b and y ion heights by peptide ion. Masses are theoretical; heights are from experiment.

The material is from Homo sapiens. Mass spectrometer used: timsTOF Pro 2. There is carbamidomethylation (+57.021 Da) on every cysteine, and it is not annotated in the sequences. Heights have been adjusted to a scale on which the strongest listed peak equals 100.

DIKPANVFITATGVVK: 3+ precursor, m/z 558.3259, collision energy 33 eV
  (246.18 12) = y(2)
  (320.18 13) = b(6)²⁺
  (357.21 12) = b(3)
  (369.71 25) = b(7)²⁺
  (402.27 9) = y(4)
  (454.27 7) = b(4)
  (468.28 13) = y(9)²⁺
  (503.32 6) = y(5)
  (525.30 18) = b(5)
  (574.36 14) = y(6)
  (610.36 6) = y(12)²⁺
  (639.35 63) = b(6)
  (658.88 13) = y(13)²⁺
  (675.40 100) = y(7)
  (722.93 13) = y(14)²⁺
  (738.41 44) = b(7)
  (788.49 45) = y(8)
  (885.48 10) = b(8)
  (935.56 19) = y(9)
  (998.57 1) = b(9)
  (1034.62 8) = y(10)
  (1099.61 8) = b(10)

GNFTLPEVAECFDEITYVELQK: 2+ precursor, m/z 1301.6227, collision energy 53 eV
  (420.19 97) = b(4)
  (517.30 46) = y(4)
  (533.27 47) = b(5)
  (616.37 59) = y(5)
  (779.43 68) = y(6)
  (858.44 100) = b(8)
  (880.48 46) = y(7)
  (929.47 97) = b(9)
  (1058.52 52) = b(10)
  (1237.63 12) = y(10)
  (1365.61 29) = b(12)

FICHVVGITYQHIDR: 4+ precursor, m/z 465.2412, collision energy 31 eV
  (290.15 56) = y(2)
  (334.68 37) = y(5)²⁺
  (403.23 41) = y(3)
  (421.19 34) = b(3)
  (466.73 68) = y(7)²⁺
  (523.27 37) = y(8)²⁺
  (540.29 100) = y(4)
  (551.79 39) = y(9)²⁺
  (558.25 44) = b(4)
  (657.32 40) = b(5)
  (668.35 51) = y(5)
  (756.39 26) = b(6)
  (813.41 30) = b(7)
  (831.41 49) = y(6)
  (926.49 29) = b(8)
  (932.46 55) = y(7)
  (1027.54 22) = b(9)
  (1045.54 26) = y(8)
  (1102.56 58) = y(9)
  (1201.63 24) = y(10)

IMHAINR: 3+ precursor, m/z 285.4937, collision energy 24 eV
  (289.16 72) = y(2)
  (305.67 100) = y(5)²⁺
  (402.25 67) = y(3)
  (473.28 71) = y(4)
  (610.34 36) = y(5)

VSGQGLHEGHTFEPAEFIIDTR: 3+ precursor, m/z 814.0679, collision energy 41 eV
  (501.74 100) = b(10)²⁺
  (504.28 30) = y(4)
  (552.27 66) = b(11)²⁺
  (617.36 39) = y(5)
  (625.80 48) = b(12)²⁺
  (679.35 49) = b(7)
  (690.32 41) = b(13)²⁺
  (738.85 84) = b(14)²⁺
  (764.43 52) = y(6)
  (808.39 33) = b(8)
  (816.90 5) = y(14)²⁺
  (838.89 90) = b(16)²⁺
  (949.96 57) = y(16)²⁺
  (968.96 72) = b(18)²⁺
  (1002.48 33) = b(10)
  (1061.56 32) = y(9)
  (1083.02 63) = b(20)²⁺
  (1103.52 58) = b(11)
  (1127.55 23) = y(20)²⁺
  (1171.06 45) = y(21)²⁺
  (1190.61 29) = y(10)
  (1250.59 7) = b(12)
  (1337.67 30) = y(11)

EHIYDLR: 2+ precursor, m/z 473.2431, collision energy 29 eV
  (267.11 29) = b(2)
  (288.20 47) = y(2)
  (380.19 38) = b(3)
  (403.23 23) = y(3)
  (543.26 4) = b(4)
  (566.29 43) = y(4)
  (658.28 48) = b(5)
  (679.38 100) = y(5)
  (771.37 22) = b(6)
  (816.44 28) = y(6)

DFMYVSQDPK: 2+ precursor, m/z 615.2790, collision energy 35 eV
  (244.17 60) = y(2)
  (263.10 100) = b(2)
  (359.19 29) = y(3)
  (394.14 36) = b(3)
  (487.25 26) = y(4)
  (557.21 25) = b(4)
  (574.28 44) = y(5)
  (673.35 35) = y(6)
  (836.41 67) = y(7)
  (967.46 24) = y(8)

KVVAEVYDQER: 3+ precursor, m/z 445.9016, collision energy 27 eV
  (432.22 65) = y(3)
  (527.32 39) = b(5)
  (547.25 100) = y(4)
  (604.30 41) = y(10)²⁺
  (626.39 52) = b(6)
  (710.31 94) = y(5)
  (809.38 54) = y(6)
  (938.42 44) = y(7)

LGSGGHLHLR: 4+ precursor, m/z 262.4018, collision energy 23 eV
  (213.13 6) = y(3)²⁺
  (288.20 74) = y(2)
  (338.21 69) = y(5)²⁺
  (395.23 50) = y(7)²⁺
  (425.26 97) = y(3)
  (438.74 74) = y(8)²⁺
  (538.35 100) = y(4)
  (675.40 45) = y(5)